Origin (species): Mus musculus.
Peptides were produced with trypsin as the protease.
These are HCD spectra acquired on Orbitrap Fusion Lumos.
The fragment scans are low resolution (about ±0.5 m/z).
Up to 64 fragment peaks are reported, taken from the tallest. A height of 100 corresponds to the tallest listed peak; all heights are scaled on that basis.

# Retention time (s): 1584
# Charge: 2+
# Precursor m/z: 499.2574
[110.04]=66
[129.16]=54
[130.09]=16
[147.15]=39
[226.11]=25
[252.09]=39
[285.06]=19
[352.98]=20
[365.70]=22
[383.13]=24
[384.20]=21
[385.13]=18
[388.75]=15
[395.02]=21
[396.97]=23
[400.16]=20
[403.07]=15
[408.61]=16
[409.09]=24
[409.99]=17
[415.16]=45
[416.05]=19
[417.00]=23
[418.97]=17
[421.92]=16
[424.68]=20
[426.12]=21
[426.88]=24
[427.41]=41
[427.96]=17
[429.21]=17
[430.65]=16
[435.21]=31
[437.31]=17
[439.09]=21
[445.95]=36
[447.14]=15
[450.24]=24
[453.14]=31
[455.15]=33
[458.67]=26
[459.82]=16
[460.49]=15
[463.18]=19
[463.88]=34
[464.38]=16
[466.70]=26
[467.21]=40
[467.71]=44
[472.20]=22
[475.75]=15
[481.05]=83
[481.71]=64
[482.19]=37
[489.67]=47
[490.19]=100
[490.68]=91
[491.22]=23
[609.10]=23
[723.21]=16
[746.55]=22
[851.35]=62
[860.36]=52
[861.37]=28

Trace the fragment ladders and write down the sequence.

The precursor sits at m/z 499.2574 with charge 2+, so the neutral mass is 996.500 Da.

y series (read from the C-terminus; start 19.018, water plus a proton):
y1 147.15: +128.13 = K/Q
y ion 746.55: +599.40 = an unassigned stretch
y ion 860.36: +113.81 = N
End of the y ladder to MH+: 137.15 = H

b fragments, read from the N-terminus, starting with one proton (1.007):
b2 252.09: +251.08 = possibly H + N
b ion 609.10: +357.01 = an unassigned stretch
b ion 723.21: +114.11 = N
b ion 851.35: +128.14 = K/Q
Gap from the last b ion to MH+ - H2O: 128.15 = K/Q

Sequence with mass gaps: HN[357.01 Da]N(K/Q)(K/Q).

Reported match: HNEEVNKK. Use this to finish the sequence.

EEV weighs 357.154, for the gap of 357.01.
Calculated mass 996.499 Da; observed 996.500 Da.

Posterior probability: 90%
Interpreted peaks: {"y1-H2O": 129.16, "y1": 147.15, "b2": 252.09, "a3": 352.98, "precursor-H2O(2+)": 490.19, "b5": 609.10, "b6": 723.21, "y6": 746.55, "b7": 851.35, "y7": 860.36, "y7 M+1": 861.37}